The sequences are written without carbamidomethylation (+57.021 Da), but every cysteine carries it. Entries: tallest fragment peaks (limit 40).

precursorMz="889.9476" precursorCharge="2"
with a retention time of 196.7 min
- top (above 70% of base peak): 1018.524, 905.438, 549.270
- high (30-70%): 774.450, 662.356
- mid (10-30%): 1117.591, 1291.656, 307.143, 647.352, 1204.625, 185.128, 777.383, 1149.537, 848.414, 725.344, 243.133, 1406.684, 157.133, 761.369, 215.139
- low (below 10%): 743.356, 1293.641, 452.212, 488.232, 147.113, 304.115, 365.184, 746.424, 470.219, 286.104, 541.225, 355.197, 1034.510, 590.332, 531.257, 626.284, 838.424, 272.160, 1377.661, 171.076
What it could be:
1. LASTN(deam)SSVLGADLPSSMK [0.99]
Calculated monoisotopic mass: 1777.8768 Da; Explained intensity: 73%; From protein: Treacle protein (TCOF1, Q13428); Protein's organism: Homo sapiens; Measured neutral mass: 1777.881 Da
Explained peaks:
- 1018.524: y10
- 905.438: y9
- 549.270: y5
- 662.356: y6
- 1117.591: y11
- 1291.656: y13
- 1204.625: y12
- 185.128: b2
- 777.383: y7
- 848.414: y8
- 1406.684: y14
- 157.133: a2
- 761.369: b8
- 743.356: b8-H2O
- 452.212: y4
- 488.232: b5
- 147.113: y1
- 304.115: internal-STN(deam)
- 365.184: y3
- 470.219: b5-H2O
- 286.104: internal-STN(deam)-H2O
- 355.197: b4-H2O
- 531.257: y5-H2O
- 272.160: b3

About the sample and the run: Organism of origin: Homo sapiens. Proteins were proteolysed with trypsin. The technique used to fragment the peptides was HCD.